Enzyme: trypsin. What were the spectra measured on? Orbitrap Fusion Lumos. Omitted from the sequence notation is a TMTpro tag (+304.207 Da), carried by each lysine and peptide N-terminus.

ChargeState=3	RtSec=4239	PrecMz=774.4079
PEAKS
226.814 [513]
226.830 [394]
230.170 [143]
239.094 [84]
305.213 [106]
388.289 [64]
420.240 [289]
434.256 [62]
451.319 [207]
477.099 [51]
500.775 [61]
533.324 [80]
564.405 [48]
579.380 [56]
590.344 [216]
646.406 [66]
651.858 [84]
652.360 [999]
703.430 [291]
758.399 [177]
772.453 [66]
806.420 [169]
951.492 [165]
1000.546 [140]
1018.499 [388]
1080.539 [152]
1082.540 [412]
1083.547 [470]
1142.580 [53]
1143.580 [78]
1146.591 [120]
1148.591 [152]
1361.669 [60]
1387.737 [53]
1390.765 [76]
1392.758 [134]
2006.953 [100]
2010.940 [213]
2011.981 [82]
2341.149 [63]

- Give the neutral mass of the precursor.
  Mass (neutral) 2320.202 Da, computed as (m/z − 1.00728) × 3.

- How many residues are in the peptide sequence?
  Peptide length = 15 residues.

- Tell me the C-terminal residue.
  Lysine, written K.

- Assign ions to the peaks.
  451.319 -> y1 +K, 772.453 -> y4 +SFS, 1000.546 -> y6 +PM, 500.775 -> y6^2+, 652.360 -> y8^2+ +FR, 758.399 -> y10^2+ +PD, 951.492 -> y14^2+, 420.240 -> b1 +D, 533.324 -> b2 +I, 590.344 -> b3 +G, 806.420 -> b5 +SE, 1018.499 -> b7 +PD, 305.213 -> whole tag

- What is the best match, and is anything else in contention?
  DIGSEPDFRPMSFSK
Conf.: firm, 99%

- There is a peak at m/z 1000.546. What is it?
  The identity of the m/z 1000.546 peak is y6: the last 6 residues (PMSFSK), charge 1+.

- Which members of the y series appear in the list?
  y1, y4, y6, y8, y10 and y14.

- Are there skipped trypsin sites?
  No missed sites.

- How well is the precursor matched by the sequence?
  The mass error is 0.0 ppm, as the calculated m/z is 774.4079.